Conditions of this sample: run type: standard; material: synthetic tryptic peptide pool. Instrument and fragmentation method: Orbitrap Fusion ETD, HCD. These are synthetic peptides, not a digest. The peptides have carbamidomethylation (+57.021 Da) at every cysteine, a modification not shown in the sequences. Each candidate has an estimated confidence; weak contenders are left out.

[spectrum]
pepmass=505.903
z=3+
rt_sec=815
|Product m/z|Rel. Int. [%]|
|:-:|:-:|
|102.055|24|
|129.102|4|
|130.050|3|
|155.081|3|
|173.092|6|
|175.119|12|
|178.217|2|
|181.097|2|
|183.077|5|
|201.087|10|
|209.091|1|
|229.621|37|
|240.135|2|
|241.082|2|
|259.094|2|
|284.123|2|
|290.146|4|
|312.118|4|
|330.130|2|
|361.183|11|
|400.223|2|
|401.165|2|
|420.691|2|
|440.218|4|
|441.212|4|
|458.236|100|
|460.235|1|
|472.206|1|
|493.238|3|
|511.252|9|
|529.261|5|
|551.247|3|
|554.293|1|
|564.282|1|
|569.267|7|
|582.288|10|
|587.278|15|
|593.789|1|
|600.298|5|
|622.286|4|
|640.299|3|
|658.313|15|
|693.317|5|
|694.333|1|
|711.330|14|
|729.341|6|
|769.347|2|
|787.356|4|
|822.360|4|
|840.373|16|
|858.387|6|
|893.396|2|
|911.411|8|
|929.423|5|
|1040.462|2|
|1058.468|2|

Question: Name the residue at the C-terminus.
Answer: R, that is, arginine.

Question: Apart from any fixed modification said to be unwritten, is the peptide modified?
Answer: Negative.

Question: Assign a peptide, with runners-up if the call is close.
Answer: EAEKAAEEAEPADR [0.99]

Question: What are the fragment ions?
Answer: y1 (175.119), y2 (290.146), y3 (361.183), y3++ (181.097), y5 (587.278), y6 (658.313), y7 (787.356), y11++ (593.789), b2 (201.087), b3 (330.130), b5 (529.261), b6 (600.298), b7 (729.341), b8 (858.387), b9 (929.423), b10 (1058.468), y5-H2O (569.267), y6-H2O (640.299), y7-H2O (769.347), b2-H2O (183.077), b3-H2O (312.118), b4-H2O (440.218), b5-H2O (511.252), b6-H2O (582.288), b7-H2O (711.330), b8-H2O (840.373), b8-H2O++ (420.691), b9-H2O (911.411), b10-H2O (1040.462), a1 (102.055), a2 (173.092), internal EE-H2O (241.082), internal EE (259.094), internal PAD (284.123), internal AEKA (400.223), internal AAEE (401.165)